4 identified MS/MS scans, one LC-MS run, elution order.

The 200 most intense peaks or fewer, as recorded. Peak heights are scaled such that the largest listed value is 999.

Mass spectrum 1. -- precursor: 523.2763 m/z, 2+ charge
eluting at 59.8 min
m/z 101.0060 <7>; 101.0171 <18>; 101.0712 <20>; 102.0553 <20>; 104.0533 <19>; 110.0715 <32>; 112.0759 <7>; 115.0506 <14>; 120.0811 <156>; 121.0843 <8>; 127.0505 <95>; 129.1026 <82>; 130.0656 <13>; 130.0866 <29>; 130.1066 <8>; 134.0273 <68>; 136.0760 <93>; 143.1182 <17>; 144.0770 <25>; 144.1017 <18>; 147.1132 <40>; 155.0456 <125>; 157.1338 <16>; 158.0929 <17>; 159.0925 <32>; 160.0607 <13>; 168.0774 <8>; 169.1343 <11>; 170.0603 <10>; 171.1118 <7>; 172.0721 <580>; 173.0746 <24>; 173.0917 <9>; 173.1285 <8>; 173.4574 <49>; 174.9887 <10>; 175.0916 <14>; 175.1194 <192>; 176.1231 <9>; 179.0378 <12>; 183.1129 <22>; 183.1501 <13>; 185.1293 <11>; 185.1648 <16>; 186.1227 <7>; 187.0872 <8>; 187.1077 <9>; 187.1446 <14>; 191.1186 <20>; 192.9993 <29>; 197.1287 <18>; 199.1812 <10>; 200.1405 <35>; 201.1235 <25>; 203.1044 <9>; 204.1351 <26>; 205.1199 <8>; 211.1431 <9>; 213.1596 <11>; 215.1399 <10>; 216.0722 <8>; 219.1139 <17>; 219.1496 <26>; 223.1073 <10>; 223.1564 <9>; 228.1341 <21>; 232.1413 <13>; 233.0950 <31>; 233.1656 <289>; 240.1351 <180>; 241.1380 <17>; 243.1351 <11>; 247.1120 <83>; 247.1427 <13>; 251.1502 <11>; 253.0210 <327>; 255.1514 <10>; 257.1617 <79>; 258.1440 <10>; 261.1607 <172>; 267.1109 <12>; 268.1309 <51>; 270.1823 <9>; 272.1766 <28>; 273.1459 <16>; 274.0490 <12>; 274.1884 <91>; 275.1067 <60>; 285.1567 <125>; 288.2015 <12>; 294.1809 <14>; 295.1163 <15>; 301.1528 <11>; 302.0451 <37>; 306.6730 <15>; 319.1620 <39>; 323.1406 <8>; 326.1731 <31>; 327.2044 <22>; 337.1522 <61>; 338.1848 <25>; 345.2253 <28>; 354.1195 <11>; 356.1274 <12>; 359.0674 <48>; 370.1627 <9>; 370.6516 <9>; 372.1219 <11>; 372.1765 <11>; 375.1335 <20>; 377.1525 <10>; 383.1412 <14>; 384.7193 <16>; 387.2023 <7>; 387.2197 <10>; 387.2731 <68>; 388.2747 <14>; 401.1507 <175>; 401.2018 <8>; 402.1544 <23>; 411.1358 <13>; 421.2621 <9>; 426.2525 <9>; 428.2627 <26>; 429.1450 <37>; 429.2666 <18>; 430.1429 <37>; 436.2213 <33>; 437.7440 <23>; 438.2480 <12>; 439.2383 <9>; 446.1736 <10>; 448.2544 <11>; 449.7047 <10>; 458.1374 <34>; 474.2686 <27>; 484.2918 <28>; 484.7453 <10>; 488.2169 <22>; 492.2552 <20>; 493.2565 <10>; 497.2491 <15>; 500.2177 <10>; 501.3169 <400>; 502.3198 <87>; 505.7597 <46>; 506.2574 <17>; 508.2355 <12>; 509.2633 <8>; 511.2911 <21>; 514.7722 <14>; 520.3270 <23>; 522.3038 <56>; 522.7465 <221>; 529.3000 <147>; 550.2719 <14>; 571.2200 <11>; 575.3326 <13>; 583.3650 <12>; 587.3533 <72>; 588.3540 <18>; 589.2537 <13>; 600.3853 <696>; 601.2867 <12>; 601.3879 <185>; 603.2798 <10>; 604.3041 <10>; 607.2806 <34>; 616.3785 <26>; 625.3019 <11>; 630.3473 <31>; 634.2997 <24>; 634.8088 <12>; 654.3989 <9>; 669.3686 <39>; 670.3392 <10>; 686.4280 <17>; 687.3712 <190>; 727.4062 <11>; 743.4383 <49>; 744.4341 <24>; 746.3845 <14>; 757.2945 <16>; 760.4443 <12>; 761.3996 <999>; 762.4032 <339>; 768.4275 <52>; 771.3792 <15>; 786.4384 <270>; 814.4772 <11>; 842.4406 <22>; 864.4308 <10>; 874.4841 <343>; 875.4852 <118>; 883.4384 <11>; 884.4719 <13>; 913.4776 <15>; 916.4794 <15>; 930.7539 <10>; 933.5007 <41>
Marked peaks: 144.0770 is a2, 155.0456 is b2-NH3, 158.0929 is y1-NH3, 172.0721 is b2, 173.0746 is b2 isotope, 175.1194 is y1, 176.1231 is y1 isotope, 185.1648 is int(LV-CO), 200.1405 is int(NL-CO), 213.1596 is int(LV), 228.1341 is int(NL), 247.1120 is int(LC[+58.0055]-CO), 257.1617 is a3, 268.1309 is b3-NH3, 274.1884 is y2, 275.1067 is int(LC[+58.0055]), 285.1567 is b3, 327.2044 is int(VNL), 375.1335 is int(C[+58.0055]VN), 387.2731 is y3, 388.2747 is y3 isotope, 429.1450 is b4-NH3, 437.7440 is y7++, 438.2480 is y7++ isotope, 446.1736 is b4, 484.2918 is y4-NH3, 488.2169 is int(NLC[+58.0055]V), 501.3169 is y4, 502.3198 is y4 isotope, 600.3853 is y5, 601.3879 is y5 isotope, 761.3996 is y6, 762.4032 is y6 isotope, 874.4841 is y7, 875.4852 is y7 isotope
Peptide candidates: {"GNLC[+58.0055]VNLVR": "fairly high, 90%"}
Measured neutral mass: 1044.538 Da

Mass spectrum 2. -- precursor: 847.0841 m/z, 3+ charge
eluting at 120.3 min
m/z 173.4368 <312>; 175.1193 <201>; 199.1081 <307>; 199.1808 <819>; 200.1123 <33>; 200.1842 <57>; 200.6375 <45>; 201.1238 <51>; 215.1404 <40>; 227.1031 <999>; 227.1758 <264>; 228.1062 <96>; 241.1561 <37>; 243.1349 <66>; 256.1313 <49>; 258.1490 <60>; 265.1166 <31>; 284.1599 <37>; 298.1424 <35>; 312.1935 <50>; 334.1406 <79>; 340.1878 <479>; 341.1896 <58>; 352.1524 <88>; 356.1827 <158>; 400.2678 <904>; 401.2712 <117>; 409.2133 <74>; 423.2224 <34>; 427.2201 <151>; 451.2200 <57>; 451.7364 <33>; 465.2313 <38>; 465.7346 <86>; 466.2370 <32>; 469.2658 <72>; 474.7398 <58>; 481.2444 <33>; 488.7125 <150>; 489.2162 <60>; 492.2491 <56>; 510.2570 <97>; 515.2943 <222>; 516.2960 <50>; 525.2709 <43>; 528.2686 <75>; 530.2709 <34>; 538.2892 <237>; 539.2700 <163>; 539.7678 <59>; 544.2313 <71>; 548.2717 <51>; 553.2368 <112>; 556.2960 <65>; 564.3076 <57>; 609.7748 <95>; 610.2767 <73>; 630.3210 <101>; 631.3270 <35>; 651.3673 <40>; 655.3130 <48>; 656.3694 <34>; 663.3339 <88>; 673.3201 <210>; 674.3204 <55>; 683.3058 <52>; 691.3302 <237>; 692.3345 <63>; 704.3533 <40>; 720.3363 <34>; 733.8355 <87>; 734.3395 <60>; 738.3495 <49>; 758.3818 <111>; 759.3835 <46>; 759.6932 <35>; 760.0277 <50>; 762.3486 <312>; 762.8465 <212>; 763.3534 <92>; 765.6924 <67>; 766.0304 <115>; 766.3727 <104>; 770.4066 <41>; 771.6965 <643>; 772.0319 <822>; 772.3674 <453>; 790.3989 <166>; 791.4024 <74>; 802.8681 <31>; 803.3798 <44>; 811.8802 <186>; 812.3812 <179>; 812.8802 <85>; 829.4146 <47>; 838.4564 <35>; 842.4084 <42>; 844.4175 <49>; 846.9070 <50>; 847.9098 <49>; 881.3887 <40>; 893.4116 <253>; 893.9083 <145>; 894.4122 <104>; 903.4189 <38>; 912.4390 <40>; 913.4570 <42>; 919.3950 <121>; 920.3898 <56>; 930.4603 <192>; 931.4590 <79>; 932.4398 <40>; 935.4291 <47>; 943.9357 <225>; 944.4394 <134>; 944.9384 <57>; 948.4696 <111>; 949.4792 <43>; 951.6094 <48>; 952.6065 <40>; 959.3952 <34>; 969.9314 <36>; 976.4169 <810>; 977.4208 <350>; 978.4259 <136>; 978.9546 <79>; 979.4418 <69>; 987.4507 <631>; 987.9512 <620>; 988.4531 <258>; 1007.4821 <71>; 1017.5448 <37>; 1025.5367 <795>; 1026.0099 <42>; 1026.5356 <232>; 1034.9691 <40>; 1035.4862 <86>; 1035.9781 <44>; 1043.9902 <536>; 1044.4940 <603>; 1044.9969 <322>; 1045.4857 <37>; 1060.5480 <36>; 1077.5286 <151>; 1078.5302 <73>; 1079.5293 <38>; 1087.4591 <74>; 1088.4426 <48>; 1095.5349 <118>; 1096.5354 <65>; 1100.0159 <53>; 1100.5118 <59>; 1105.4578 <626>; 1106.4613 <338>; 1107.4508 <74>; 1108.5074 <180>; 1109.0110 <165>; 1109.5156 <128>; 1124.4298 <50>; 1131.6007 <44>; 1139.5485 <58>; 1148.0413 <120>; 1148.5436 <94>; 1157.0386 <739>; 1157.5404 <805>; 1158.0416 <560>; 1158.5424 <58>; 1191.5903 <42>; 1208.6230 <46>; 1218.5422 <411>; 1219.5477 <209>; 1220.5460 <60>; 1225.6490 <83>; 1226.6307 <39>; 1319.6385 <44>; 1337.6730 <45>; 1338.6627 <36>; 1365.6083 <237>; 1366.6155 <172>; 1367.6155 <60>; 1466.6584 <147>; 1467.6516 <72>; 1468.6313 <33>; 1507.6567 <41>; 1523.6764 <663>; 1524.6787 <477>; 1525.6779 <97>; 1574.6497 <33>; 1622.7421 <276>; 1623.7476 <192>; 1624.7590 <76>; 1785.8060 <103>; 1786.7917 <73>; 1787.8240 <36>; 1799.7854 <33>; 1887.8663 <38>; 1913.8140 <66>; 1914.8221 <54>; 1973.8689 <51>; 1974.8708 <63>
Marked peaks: 175.1193 is y1, 199.1081 is int(PE-CO), 199.1808 is a2, 200.1123 is int(PE-CO) isotope, 200.1842 is a2 isotope, 200.6375 is y3++, 201.1238 is int(IS), 215.1404 is int(EI-CO), 227.1031 is int(PE), 227.1758 is b2, 228.1062 is int(PE) isotope, 243.1349 is int(EI), 258.1490 is y4++, 265.1166 is int(TY), 334.1406 is int(STY-H2O), 340.1878 is int(IPE), 341.1896 is int(IPE) isotope, 352.1524 is int(STY), 400.2678 is y3, 401.2712 is y3 isotope, 427.2201 is int(PEIS), 451.2200 is int(STYV), 465.2313 is int(ISTY), 488.7125 is y8++, 489.2162 is y8++ isotope, 515.2943 is y4, 516.2960 is y4 isotope, 528.2686 is int(PEIST), 544.2313 is y9-H2O++, 553.2368 is y9++, 609.7748 is y10++, 610.2767 is y10++ isotope, 630.3210 is y5, 631.3270 is y5 isotope, 683.3058 is y11++, 691.3302 is int(PEISTY), 692.3345 is int(PEISTY) isotope, 733.8355 is y12++, 734.3395 is y12++ isotope, 758.3818 is y6, 759.3835 is y6 isotope, 762.3486 is y13++, 762.8465 is y13++ isotope, 763.3534 is y13++ 2nd isotope, 771.6965 is y20+++, 772.0319 is y20+++ isotope, 772.3674 is y20+++ 2nd isotope, 802.8681 is y14-H2O++, 803.3798 is y14-H2O++ isotope, 811.8802 is y14++, 812.3812 is y14++ isotope, 812.8802 is y14++ 2nd isotope, 893.4116 is y15++, 893.9083 is y15++ isotope, 894.4122 is y15++ 2nd isotope, 919.3950 is y7, 920.3898 is y7 isotope, 935.4291 is y16-NH3++, 943.9357 is y16++, 944.4394 is y16++ isotope, 944.9384 is y16++ 2nd isotope, 959.3952 is y8-NH3, 976.4169 is y8, 977.4208 is y8 isotope, 978.4259 is y8 2nd isotope, 979.4418 is y8 3rd isotope, 987.4507 is y17++, 987.9512 is y17++ isotope, 988.4531 is y17++ 2nd isotope, 1035.4862 is y18-NH3++, 1035.9781 is y18-NH3++ isotope, 1043.9902 is y18++, 1044.4940 is y18++ isotope, 1044.9969 is y18++ 2nd isotope, 1045.4857 is y18++ 3rd isotope, 1087.4591 is y9-H2O, 1088.4426 is y9-NH3, 1105.4578 is y9, 1106.4613 is y9 isotope, 1107.4508 is y9 2nd isotope, 1108.5074 is y19++, 1109.0110 is y19++ isotope, 1109.5156 is y19++ 2nd isotope, 1148.0413 is y20-H2O++, 1148.5436 is y20-H2O++ isotope, 1157.0386 is y20++, 1157.5404 is y20++ isotope, 1158.0416 is y20++ 2nd isotope, 1158.5424 is y20++ 3rd isotope, 1218.5422 is y10, 1219.5477 is y10 isotope, 1220.5460 is y10 2nd isotope, 1365.6083 is y11, 1366.6155 is y11 isotope, 1367.6155 is y11 2nd isotope, 1466.6584 is y12, 1467.6516 is y12 isotope, 1468.6313 is y12 2nd isotope, 1523.6764 is y13, 1524.6787 is y13 isotope, 1525.6779 is y13 2nd isotope, 1622.7421 is y14, 1623.7476 is y14 isotope, 1624.7590 is y14 2nd isotope, 1785.8060 is y15, 1786.7917 is y15 isotope, 1787.8240 is y15 2nd isotope
Peptide candidates: {"IIPEISTYVGTFLEGC[+58.0055]QDDPKR": "fairly high, 90%"}
Measured neutral mass: 2538.230 Da

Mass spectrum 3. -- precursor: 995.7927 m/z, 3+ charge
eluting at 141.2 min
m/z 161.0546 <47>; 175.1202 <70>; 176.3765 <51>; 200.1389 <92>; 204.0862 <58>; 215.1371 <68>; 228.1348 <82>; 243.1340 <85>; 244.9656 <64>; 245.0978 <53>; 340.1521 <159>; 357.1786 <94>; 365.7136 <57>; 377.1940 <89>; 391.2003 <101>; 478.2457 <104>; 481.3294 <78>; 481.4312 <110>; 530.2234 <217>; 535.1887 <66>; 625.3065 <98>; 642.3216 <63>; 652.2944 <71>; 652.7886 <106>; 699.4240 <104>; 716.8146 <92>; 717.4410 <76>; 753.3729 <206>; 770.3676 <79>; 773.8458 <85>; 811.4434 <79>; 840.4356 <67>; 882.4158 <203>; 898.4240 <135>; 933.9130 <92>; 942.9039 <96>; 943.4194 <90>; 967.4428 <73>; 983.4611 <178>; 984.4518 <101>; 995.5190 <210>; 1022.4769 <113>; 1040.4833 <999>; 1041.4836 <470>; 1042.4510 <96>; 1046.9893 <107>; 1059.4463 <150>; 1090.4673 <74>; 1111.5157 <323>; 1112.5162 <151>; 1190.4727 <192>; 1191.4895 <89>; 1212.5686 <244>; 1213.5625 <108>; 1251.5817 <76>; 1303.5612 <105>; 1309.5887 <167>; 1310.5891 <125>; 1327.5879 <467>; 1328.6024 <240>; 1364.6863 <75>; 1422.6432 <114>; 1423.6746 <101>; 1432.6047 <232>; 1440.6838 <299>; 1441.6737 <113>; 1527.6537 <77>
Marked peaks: 175.1202 is y1, 200.1389 is a2, 215.1371 is int(LE-CO), 228.1348 is b2, 243.1340 is int(LE), 340.1521 is b3-NH3, 357.1786 is b3, 377.1940 is y3, 478.2457 is y4, 535.1887 is int(C[+58.0055]MLE), 625.3065 is y5, 642.3216 is b6, 753.3729 is y6, 770.3676 is b7, 882.4158 is y7, 898.4240 is b8, 983.4611 is y8, 984.4518 is y8 isotope, 1022.4769 is y9-H2O, 1040.4833 is y9, 1041.4836 is y9 isotope, 1059.4463 is b9, 1111.5157 is y10, 1112.5162 is y10 isotope, 1190.4727 is b10, 1191.4895 is b10 isotope, 1212.5686 is y11, 1213.5625 is y11 isotope, 1303.5612 is b11, 1309.5887 is y12-H2O, 1310.5891 is y12-H2O isotope, 1327.5879 is y12, 1328.6024 is y12 isotope, 1422.6432 is y13-H2O, 1423.6746 is y13-NH3, 1432.6047 is b12, 1440.6838 is y13, 1441.6737 is y13 isotope, 1527.6537 is b13-H2O
Peptide candidates: {"QVEVDAQQC[+58.0055]MLEILDTAGTEQFTAMR": "fairly high, 90%"}
Measured neutral mass: 2984.356 Da

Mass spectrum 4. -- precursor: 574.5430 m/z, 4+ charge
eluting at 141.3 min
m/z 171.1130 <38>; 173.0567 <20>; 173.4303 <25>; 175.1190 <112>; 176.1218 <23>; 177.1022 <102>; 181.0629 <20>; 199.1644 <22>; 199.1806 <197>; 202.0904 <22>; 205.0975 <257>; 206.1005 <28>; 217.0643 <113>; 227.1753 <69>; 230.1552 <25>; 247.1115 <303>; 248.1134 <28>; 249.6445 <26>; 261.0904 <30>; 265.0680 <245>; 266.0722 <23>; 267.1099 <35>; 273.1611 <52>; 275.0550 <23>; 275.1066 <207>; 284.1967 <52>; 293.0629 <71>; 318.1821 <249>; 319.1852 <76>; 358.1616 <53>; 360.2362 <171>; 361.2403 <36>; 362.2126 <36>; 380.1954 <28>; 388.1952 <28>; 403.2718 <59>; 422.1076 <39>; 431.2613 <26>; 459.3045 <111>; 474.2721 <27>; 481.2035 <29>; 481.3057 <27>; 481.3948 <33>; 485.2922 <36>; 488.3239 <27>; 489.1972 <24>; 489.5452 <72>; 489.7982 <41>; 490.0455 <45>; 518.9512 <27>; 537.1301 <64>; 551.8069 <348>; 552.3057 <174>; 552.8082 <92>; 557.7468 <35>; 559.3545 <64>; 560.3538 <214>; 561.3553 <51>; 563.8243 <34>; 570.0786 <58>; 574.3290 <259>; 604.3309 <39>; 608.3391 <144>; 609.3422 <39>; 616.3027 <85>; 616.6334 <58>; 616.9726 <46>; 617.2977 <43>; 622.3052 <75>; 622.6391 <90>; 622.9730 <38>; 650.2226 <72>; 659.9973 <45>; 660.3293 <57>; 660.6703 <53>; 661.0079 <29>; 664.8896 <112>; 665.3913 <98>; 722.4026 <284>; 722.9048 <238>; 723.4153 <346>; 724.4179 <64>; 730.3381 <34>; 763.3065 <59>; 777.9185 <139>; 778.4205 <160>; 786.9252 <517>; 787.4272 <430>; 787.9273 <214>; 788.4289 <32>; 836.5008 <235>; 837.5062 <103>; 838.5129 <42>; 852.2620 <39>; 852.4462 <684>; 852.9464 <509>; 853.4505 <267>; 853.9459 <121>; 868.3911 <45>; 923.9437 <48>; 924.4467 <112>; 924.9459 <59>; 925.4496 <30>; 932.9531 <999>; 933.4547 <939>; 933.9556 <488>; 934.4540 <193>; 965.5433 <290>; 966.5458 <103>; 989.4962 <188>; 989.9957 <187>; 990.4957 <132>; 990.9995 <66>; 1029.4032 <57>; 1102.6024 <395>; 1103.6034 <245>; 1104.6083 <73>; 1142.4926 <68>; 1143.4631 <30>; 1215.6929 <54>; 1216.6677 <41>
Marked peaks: 171.1130 is int(GI), 175.1190 is y1, 176.1218 is y1 isotope, 177.1022 is a2, 199.1806 is int(II-CO), 205.0975 is b2, 206.1005 is b2 isotope, 227.1753 is int(II), 230.1552 is y4++, 247.1115 is int(IC[+58.0055]-CO), 248.1134 is int(IC[+58.0055]-CO) isotope, 261.0904 is int(ME), 265.0680 is int(C[+58.0055]M-CO), 266.0722 is int(C[+58.0055]M-CO) isotope, 267.1099 is int(HE), 275.1066 is int(IC[+58.0055]), 284.1967 is int(GII), 293.0629 is int(C[+58.0055]M), 318.1821 is b3, 319.1852 is b3 isotope, 358.1616 is int(EDL), 360.2362 is y3, 361.2403 is y3 isotope, 362.2126 is y6++, 380.1954 is int(IHE), 388.1952 is int(IIC[+58.0055]), 403.2718 is a4, 422.1076 is int(C[+58.0055]ME), 431.2613 is b4, 459.3045 is y4, 474.2721 is y8-H2O++, 489.1972 is int(MEDL), 537.1301 is int(C[+58.0055]MED), 551.8069 is y9++, 552.3057 is y9++ isotope, 552.8082 is y9++ 2nd isotope, 560.3538 is y5, 561.3553 is y5 isotope, 622.3052 is y15+++, 622.6391 is y15+++ isotope, 622.9730 is y15+++ 2nd isotope, 659.9973 is y16+++, 660.3293 is y16+++ isotope, 660.6703 is y16+++ 2nd isotope, 661.0079 is y16+++ 3rd isotope, 664.8896 is y11++, 665.3913 is y11++ isotope, 722.4026 is y12++, 722.9048 is y12++ isotope, 723.4153 is y6, 724.4179 is y6 isotope, 730.3381 is b12++, 777.9185 is y13-H2O++, 778.4205 is y13-H2O++ isotope, 786.9252 is y13++, 787.4272 is y13++ isotope, 787.9273 is y13++ 2nd isotope, 788.4289 is y13++ 3rd isotope, 836.5008 is y7, 837.5062 is y7 isotope, 838.5129 is y7 2nd isotope, 852.4462 is y14++, 852.9464 is y14++ isotope, 853.4505 is y14++ 2nd isotope, 853.9459 is y14++ 3rd isotope, 923.9437 is y15-H2O++, 924.4467 is y15-NH3++, 924.9459 is y15-NH3++ isotope, 925.4496 is y15-NH3++ 2nd isotope, 932.9531 is y15++, 933.4547 is y15++ isotope, 933.9556 is y15++ 2nd isotope, 934.4540 is y15++ 3rd isotope, 965.5433 is y8, 966.5458 is y8 isotope, 989.4962 is y16++, 989.9957 is y16++ isotope, 990.4957 is y16++ 2nd isotope, 990.9995 is y16++ 3rd isotope, 1102.6024 is y9, 1103.6034 is y9 isotope, 1104.6083 is y9 2nd isotope, 1215.6929 is y10
Peptide candidates: {"FGIIC[+58.0055]MEDLIHEIYTVGKR": "fairly high, 90%"}
Measured neutral mass: 2294.143 Da

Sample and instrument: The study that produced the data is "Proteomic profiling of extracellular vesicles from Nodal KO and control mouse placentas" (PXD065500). The origin of the sample is Mus musculus. Extracellular vesicles were isolated from embryonic day 10.5 placentas of control mice and mice with a uterine-specific Nodal knockout. Proteomes of the vesicles were compared to see whether they reflect impaired placentation and midgestational pregnancy complications. Experimental condition: material: placental extracellular vesicles; time: embryonic day 10.5; extract: size exclusion chromatography EVs, gel band. Protein cleavage by trypsin. Spectrometer: Orbitrap Fusion.